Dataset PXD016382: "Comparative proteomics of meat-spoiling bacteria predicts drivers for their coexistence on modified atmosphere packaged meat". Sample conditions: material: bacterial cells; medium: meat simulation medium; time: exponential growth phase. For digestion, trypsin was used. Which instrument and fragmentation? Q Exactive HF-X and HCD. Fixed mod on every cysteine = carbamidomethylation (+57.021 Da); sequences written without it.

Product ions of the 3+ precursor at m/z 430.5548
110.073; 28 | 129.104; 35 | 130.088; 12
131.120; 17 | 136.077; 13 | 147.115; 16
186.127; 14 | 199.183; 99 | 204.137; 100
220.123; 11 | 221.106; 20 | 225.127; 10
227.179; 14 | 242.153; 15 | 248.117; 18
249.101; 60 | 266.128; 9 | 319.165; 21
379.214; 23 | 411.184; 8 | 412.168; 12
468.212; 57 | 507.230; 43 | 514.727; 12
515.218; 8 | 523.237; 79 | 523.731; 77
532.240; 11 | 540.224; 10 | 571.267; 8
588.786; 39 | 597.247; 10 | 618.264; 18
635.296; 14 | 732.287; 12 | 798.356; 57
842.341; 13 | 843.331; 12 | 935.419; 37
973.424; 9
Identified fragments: y_1 = 147.115; y_2 = 204.137; y_3 = 319.165; y_5 = 507.230; y_6 = 635.296; y_7 = 798.356; y_8 = 935.419; y_8++ = 468.212; y_9++ = 532.240; y_10++ = 588.786; b_2 = 227.179; y_1-H2O = 129.104; y_1-NH3 = 130.088; y_2-H2O = 186.127; y_6-NH3 = 618.264; y_9-H2O++ = 523.237; y_9-NH3++ = 523.731; a_2 = 199.183; IQ internal = 242.153; QH internal = 266.128; IQH internal = 379.214; imm(H) = 110.073; imm(Y) = 136.077
Peptide matches:
1. IIQHYQGMDGK	0.99
PTMs: none | Elemental formula: C56H88N16O17S | Monoisotopic mass: 1288.6234 Da | Error: +14.8 ppm | Matched intensity: 77% | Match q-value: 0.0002 | Species: Carnobacterium maltaromaticum